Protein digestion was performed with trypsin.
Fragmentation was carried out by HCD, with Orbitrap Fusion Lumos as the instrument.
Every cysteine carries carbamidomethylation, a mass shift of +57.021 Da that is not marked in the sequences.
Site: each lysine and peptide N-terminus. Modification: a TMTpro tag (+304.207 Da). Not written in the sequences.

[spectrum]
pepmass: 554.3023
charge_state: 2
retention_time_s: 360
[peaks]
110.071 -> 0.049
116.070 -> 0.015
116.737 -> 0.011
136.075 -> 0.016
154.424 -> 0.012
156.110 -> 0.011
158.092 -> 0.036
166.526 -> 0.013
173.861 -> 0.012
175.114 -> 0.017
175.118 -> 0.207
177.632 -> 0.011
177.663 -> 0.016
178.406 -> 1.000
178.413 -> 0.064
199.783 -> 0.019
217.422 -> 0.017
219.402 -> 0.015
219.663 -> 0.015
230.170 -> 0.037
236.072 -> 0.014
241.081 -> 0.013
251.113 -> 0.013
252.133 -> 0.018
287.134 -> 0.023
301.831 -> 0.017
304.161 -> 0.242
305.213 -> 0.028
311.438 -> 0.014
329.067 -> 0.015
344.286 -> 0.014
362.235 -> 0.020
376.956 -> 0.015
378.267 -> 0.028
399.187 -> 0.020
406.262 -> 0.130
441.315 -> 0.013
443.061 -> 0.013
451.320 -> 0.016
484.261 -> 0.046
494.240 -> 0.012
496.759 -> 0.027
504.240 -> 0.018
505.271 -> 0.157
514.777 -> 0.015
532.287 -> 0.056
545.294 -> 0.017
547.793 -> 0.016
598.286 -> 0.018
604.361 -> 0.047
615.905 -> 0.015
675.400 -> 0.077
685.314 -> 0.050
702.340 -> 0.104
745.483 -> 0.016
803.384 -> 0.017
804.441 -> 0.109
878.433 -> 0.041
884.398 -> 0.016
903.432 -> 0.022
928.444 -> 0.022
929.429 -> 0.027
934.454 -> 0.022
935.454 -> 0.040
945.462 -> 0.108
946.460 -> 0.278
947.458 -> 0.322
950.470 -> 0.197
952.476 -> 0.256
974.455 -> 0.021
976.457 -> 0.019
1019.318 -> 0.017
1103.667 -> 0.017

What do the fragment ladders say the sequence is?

Converting the precursor at m/z 554.3023 (2+) to neutral mass gives 1106.590 Da.

From the C-terminus, the y series, with water plus one proton (19.018) as its origin:
y1 175.118: +156.100 = R
y2 304.161: +129.043 = E
y4 504.240: +200.079 = possibly A + E (order not shown)
y6 702.340: +198.100 = possibly P + T (order not shown)
Interval from the last y ion to the full peptide (MH+): 405.26 = T with the terminal +304.21

b ions, from the N-terminus, starting at a proton (1.007):
b1 406.262: +405.255 = T with the terminal +304.21
b3 604.361: +198.099 = possibly P + T (order not shown)
b4 675.400: +71.039 = A
b5 804.441: +129.041 = E
Remaining mass between the last b ion and MH+ - H2O: 285.15 = possibly E + R, or V + W (order not shown)

These steps get as far as T<198.099>AEER, leaving the gaps open.

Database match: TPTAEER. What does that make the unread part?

PT accounts for the 198.099 gap (calc. 198.100).
Whole peptide: calculated 1106.589 Da, measured 1106.590.

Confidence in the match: 90%
Ions assigned: 175.118 y1 +R; 304.161 y2 +E; 504.240 y4 +AE; 702.340 y6 +PT; 406.262 b1 +T; 604.361 b3 +PT; 675.400 b4 +A; 804.441 b5 +E; 158.092 y1-NH3; 287.134 y2-NH3; 685.314 y6-NH3; 378.267 a1; 545.294 precursor-H2O^2+; 399.187 PTAE internal; 305.213 tag ion